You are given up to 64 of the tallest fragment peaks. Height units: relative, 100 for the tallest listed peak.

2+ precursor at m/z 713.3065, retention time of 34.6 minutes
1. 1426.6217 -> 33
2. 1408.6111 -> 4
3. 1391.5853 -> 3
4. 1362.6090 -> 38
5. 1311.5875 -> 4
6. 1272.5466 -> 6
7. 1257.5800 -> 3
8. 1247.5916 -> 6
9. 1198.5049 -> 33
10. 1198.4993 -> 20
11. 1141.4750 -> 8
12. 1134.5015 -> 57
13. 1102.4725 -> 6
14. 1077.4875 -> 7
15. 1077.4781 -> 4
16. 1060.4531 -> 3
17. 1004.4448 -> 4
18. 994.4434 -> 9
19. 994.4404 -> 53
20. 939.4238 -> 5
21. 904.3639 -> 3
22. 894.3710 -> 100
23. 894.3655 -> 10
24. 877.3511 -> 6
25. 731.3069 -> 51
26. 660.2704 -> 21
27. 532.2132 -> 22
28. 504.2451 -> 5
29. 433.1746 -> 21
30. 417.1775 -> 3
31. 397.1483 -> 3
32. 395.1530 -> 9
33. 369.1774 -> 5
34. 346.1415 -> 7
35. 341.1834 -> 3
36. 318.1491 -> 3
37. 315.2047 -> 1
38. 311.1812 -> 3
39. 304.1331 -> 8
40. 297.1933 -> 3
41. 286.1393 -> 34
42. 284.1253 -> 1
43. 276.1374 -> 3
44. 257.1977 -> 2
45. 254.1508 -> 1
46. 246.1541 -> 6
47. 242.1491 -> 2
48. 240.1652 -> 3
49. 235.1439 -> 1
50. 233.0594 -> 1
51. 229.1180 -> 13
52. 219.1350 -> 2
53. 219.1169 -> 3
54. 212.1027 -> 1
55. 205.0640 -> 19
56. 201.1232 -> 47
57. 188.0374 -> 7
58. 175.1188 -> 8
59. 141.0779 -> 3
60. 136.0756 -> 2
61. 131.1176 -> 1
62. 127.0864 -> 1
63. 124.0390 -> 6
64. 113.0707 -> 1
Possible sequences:
#1 DIGM[+15.9949]VYAQHC[+45.9877]AR, very high, 99%
Modifications: oxidation on M4 and methylthio (MMTS) blocking on C10 | Elemental formula: C58H92N18O18S3 | Theoretical neutral mass: 1424.5999 Da | From protein: Vitellogenin (EOD39_12989, A0A662YPP2) | Order taken from the database: D1-I2
Matched peaks: 175.1188 y1, 246.1541 y2, 395.1530 y3, 532.2132 y4, 660.2704 y5, 731.3069 y6, 894.3710 y7, 229.1180 b2, 286.1393 b3, 433.1746 b4, 877.3511 y7-NH3, 369.1774 b4-CH4SO, 201.1232 a2, 205.0640 internal GM[+15.9949], 304.1331 internal GM[+15.9949]V, 318.1491 internal IGM[+15.9949], 136.0756 imm. Y

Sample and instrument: The sample originates from Acipenser baerii. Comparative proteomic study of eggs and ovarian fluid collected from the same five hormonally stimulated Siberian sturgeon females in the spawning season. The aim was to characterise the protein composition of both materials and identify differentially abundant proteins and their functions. Proteolysis was carried out with trypsin. Spectra were acquired on Orbitrap Exploris 480.